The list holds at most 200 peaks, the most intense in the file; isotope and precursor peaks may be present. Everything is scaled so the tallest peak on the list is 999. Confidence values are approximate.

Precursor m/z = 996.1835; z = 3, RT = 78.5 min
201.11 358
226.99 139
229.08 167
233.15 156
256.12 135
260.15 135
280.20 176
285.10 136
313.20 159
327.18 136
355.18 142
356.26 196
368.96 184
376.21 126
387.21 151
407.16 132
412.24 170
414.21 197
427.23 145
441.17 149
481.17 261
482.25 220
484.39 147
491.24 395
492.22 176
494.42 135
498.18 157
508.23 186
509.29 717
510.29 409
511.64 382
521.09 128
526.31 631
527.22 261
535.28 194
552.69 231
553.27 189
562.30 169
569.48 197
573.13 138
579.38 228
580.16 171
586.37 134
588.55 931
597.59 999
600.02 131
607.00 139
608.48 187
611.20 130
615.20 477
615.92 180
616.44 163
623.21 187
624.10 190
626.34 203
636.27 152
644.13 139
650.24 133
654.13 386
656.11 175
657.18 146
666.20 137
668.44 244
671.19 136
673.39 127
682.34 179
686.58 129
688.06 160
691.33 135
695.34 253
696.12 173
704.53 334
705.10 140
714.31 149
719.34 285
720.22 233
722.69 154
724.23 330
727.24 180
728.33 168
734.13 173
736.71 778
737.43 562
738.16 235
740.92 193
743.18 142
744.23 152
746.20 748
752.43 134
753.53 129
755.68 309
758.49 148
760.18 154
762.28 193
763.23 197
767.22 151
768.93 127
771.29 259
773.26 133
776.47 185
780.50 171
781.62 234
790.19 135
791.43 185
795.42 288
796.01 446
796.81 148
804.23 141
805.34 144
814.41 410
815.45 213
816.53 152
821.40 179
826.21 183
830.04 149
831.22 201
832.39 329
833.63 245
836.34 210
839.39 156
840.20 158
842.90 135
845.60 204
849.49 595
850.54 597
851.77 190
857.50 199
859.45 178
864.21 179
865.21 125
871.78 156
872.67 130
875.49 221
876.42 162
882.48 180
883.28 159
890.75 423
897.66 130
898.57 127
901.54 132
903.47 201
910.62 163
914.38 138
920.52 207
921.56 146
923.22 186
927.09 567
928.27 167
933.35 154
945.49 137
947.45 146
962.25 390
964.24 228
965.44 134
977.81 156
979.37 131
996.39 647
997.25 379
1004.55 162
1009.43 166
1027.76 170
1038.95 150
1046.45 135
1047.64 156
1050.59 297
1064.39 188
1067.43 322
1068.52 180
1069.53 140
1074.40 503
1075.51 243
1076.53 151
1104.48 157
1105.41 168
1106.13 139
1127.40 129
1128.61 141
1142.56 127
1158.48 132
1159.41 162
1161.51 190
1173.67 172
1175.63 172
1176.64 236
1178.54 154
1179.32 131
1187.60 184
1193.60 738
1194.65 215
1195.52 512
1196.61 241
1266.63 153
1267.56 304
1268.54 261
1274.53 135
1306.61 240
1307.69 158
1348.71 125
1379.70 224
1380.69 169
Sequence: VGGPTNPLLADSALTTVIAKPNGSSGDFLSS
Confidence: 90%
Modified residues: none | Monoisotopic mass: 2985.5295 Da | Mass error: -0.3 ppm | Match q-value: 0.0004 | Neutral mass: 2985.529 Da | Peptide ends: one end was not made by the enzyme | Order not shown by the fragments: V1-T5, P7-L9, D11-A13, T16-V17, P21-D27, F28-S31
Peak labels: y11 at 1067.43, y12 at 1195.52, y13 at 1266.63, y14 at 1379.70, y18++ at 897.66, b5 at 412.24, b6 at 526.31, b9 at 849.49, b10 at 920.52, b13 at 1193.60, b14 at 1306.61, b15++ at 704.53, b27++ at 1267.56, b6-H2O at 508.23, b6-NH3 at 509.29, b8-NH3 at 719.34, b10-NH3 at 903.47, b13-H2O at 1175.63, b13-NH3 at 1176.64, b6 iso1 at 527.22, b10 iso1 at 921.56, y11 iso1 at 1068.52, b13 iso1 at 1194.65, y12 iso1 at 1196.61, b14 iso1 at 1307.69, y14 iso1 at 1380.69

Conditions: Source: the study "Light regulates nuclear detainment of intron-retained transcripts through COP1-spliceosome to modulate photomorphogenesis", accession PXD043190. Organism of origin: Arabidopsis thaliana. Conditions of this sample: genotype: DCS6 overexpression (YFP tag); treatment: immunoprecipitation bait DCS6 (YFP tag). Digest: trypsin. Mass spectrometer Orbitrap Fusion, fragmentation HCD. MS2 resolution: low (0.5 m/z tolerance).